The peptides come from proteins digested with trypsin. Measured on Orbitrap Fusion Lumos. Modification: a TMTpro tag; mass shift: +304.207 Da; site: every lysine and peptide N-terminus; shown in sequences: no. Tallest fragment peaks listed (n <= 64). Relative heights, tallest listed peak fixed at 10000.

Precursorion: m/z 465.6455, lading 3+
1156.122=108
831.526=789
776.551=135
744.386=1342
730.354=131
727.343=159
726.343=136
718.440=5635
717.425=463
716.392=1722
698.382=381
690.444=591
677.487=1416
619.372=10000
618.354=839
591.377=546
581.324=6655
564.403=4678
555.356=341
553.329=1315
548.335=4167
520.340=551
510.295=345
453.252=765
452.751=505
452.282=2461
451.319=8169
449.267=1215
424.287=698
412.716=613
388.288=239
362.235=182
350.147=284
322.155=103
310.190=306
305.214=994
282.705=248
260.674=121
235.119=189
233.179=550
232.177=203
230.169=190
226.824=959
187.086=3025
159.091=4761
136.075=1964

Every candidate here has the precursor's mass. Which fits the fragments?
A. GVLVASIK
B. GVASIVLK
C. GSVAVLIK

Answer: C

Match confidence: 99%
Peaks accounted for: 282.705: y2++ | 305.214: whole tag | 362.235: b1 | 449.267: b2 | 451.319: y1 | 520.340: a3 | 548.335: b3 | 564.403: y2 | 591.377: a4 | 619.372: b4 | 677.487: y3 | 690.444: a5 | 718.440: b5 | 776.551: y4 | 831.526: b6